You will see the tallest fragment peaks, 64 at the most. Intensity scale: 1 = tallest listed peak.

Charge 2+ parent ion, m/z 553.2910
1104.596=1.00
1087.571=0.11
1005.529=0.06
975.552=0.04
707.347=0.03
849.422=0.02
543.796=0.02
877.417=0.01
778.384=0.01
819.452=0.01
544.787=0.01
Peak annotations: 707.347 [y6] | 778.384 [y7] | 849.422 [y8] | 544.787 [prec-17^2]
Shortlist: {"QKAAPGSQRY": "strong"}
Mods: none; Elemental formula: C47H76N16O15; Monoisotopic mass: 1104.5676 Da; Error: -0.1 ppm; Backbone bonds with an ion: 3 of 9; Species: Homo sapiens; Order not fixed by the main ion series: Q1-K2, P5-Y10

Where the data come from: Sample from Homo sapiens. Prep note: protease digestion skipped. The mass spectrometer was Orbitrap Ascend.